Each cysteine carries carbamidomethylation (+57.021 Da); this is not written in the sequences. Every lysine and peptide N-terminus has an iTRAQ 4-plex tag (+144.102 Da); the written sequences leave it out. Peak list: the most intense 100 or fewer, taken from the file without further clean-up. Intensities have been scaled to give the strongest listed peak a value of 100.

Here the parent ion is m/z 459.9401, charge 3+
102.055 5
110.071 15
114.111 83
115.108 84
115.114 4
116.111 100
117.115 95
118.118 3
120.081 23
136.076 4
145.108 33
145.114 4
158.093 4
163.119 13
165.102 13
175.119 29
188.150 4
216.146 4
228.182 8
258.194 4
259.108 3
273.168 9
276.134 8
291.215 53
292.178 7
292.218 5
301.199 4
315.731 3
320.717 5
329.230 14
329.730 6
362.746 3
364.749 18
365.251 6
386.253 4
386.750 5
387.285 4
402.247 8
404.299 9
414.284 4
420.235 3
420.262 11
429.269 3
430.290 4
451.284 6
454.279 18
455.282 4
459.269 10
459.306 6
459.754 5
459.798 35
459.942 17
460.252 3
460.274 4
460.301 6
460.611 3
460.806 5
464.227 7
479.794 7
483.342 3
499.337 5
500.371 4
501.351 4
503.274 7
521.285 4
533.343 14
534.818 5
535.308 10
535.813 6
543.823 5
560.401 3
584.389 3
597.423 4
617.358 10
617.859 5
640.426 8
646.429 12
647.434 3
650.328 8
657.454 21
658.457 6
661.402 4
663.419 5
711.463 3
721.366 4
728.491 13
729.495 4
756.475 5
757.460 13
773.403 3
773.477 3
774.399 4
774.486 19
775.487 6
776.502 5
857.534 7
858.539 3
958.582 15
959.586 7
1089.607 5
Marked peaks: 116.11 -> reporter ion, 117.12 -> reporter ion, 115.11 -> reporter ion, 114.11 -> reporter ion, 145.11 -> intact tag, 175.12 -> y1, 120.08 -> imm. F, 657.45 -> y4, 364.75 -> y5²⁺, 459.94 -> parent³⁺, 958.58 -> y7, 329.23 -> y4²⁺, 728.49 -> y5, 420.26 -> y6-H2O²⁺, 535.31 -> y8-NH3²⁺, 640.43 -> y4-NH3, 650.33 -> b4, 503.27 -> b3-H2O, 857.53 -> y6, 479.79 -> y7²⁺, 292.18 -> b1, 959.59 -> y7 M+1, 329.73 -> y4²⁺ M+1, 365.25 -> y5²⁺ M+1, 535.81 -> y8-NH3²⁺ M+1, 658.46 -> y4 M+1, 102.06 -> imm. E, 534.82 -> y8-H2O²⁺, 320.72 -> y4-NH3²⁺, 543.82 -> y8²⁺, 521.29 -> b3, 721.37 -> b5, 158.09 -> y1-NH3, 115.11 -> reporter ion, 460.27 -> parent³⁺ M+1, 729.50 -> y5 M+1, 430.29 -> y2-NH3, 560.40 -> y3, 483.34 -> int PLK, 460.61 -> parent³⁺ M+2, 858.54 -> y6 M+1, 420.24 -> b2, 711.46 -> y5-NH3, 118.12 -> reporter ion M+1, 429.27 -> y6²⁺
Leading candidate: FQTEAPLKR
How sure: very strong, 99%
Also possible: -
Modifications: only the fixed ones
Chemical formula: C57[13C]6H104N16[15N]2O16
Calculated monoisotopic mass: 1376.8020 Da
Error: -2.5 ppm
Share of listed intensity explained: 62%
Bond coverage: 7 of 8
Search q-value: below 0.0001
Protein: Calcium-transporting ATPase (Atp2b4, E9Q828)
Species: Mus musculus
Observed mass: 1376.798 Da
Order not shown by the fragments: L7-K8

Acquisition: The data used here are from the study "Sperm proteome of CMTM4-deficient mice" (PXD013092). Material from Mus musculus was analysed. Conditions of this sample: material: sperm; itraq mix: Cmtm4 knockout and wild type. The peptides come from proteins digested with trypsin. The spectra were recorded on Q Exactive.